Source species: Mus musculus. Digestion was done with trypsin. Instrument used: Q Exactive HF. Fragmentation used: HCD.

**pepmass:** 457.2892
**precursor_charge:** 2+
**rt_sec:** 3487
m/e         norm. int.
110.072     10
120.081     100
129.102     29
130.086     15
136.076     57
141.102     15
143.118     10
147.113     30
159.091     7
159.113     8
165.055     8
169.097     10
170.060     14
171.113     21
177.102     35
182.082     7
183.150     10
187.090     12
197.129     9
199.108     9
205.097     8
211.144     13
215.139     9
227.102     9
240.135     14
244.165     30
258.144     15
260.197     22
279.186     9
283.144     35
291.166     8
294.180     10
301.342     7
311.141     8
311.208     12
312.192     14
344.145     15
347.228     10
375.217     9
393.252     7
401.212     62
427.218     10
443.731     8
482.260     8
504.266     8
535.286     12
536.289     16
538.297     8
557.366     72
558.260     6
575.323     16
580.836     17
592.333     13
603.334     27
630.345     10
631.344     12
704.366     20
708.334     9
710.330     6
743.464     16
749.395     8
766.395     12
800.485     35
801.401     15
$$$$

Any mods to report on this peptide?
No modification to report.

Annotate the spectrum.
129.102 [y1-H2O+]; 130.086 [y1-NH3+]; 143.118 [a2+]; 147.113 [y1+]; 171.113 [b2+]; 240.135 [b3-H2O+]; 258.144 [b3+]; 279.186 [y5++]; 294.180 [int(PLT-H2O)]; 312.192 [int(PLT)]; 347.228 [y3+]; 557.366 [y5+]; 743.464 [y7+]; 800.485 [y8+]

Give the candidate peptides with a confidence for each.
- LGSVPLTVK (confidence 99%)